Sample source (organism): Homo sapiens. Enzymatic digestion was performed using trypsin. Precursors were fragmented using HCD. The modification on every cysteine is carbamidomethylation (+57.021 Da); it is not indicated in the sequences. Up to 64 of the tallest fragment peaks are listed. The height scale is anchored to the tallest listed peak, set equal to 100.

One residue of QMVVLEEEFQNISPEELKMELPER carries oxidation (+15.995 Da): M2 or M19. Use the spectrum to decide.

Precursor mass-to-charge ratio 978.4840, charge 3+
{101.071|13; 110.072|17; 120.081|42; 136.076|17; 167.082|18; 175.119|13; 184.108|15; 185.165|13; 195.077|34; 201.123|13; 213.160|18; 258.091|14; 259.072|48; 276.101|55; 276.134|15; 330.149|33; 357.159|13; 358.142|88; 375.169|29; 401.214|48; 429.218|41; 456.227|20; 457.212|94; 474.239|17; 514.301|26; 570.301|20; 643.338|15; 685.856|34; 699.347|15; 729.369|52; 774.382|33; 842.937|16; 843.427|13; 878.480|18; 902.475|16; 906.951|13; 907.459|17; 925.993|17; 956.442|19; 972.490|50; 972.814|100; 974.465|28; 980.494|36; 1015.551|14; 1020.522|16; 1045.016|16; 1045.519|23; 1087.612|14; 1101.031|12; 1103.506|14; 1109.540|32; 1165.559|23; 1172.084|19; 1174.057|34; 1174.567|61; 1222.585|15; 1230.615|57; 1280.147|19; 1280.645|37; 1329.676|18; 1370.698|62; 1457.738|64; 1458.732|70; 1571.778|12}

Take y20++ at 1230.615, y11+ at 1370.698 and y12+ at 1457.738: this evidence fits M2 and not M19. With the modification at M2, the peptide reads QM[Oxidation]VVLEEEFQNISPEELKMELPER.

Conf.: 99%
Explained peaks:
a1+ 101.071
imm. F 120.081
y1+ 175.119
int VL-CO 185.165
int IS 201.123
int VL 213.160
b2-H2O+ 258.091
b2-NH3+ 259.072
b2+ 276.101
int FQ 276.134
b3-H2O+ 357.159
b3-NH3+ 358.142
b3+ 375.169
y3+ 401.214
b4-H2O+ 456.227
b4-NH3+ 457.212
b4+ 474.239
y4+ 514.301
b5-NH3+ 570.301
y5+ 643.338
y11++ 685.856
b6-NH3+ 699.347
y12++ 729.369
y6+ 774.382
y14++ 842.937
y7+ 902.475
y15++ 906.951
y15++ 13C 907.459
b8-H2O+ 956.442
prec-H2O+++ 972.490
prec-NH3+++ 972.814
b8+ 974.465
y16++ 980.494
y8+ 1015.551
y17++ 1045.016
y17++ 13C 1045.519
y18-NH3++ 1101.031
b9-H2O+ 1103.506
y18++ 1109.540
y19-NH3++ 1165.559
y19++ 1174.057
y19++ 13C 1174.567
y20++ 1230.615
y21++ 1280.147
y21++ 13C 1280.645
y22++ 1329.676
y11+ 1370.698
y12+ 1457.738
y12+ 13C 1458.732